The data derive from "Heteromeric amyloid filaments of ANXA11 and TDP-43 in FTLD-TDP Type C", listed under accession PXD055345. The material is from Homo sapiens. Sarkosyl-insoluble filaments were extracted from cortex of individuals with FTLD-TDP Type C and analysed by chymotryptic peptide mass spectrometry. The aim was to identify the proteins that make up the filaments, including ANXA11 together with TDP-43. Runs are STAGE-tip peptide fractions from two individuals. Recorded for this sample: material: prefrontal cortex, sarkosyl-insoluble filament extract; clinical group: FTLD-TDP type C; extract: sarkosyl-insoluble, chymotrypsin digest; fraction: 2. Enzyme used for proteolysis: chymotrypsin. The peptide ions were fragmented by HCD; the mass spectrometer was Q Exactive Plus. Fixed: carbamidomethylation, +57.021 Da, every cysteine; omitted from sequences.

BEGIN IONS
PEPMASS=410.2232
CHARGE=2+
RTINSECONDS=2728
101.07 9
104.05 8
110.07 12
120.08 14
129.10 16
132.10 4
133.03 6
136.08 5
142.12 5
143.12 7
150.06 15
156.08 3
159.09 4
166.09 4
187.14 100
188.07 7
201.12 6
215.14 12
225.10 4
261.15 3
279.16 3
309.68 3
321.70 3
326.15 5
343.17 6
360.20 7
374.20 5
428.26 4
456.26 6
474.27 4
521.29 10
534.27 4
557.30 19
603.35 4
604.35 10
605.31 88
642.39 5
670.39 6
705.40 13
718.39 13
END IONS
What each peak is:
150.06	y1 +M
534.27	y4 +RDI
605.31	y5 +A
718.39	y6 +L
215.14	b2 +TL
557.30	b5 +ARD
279.16	b5 2+
670.39	b6 +I
187.14	a2
642.39	a6
343.17	int(ARD)
456.26	int(LARD)
104.05	immonium M
Shortlist:
- TLARDIM, probability 0.99
Precursor mass error: -0.2 ppm | Share of listed intensity explained: 61% | Cleavages seen: 5 of 6 | Protein: Ras-related protein Rab-8B (RAB8B, Q92930) | Residues: 164-170 | Observed mass: 818.432 Da | Peptide ends: one end was not made by the enzyme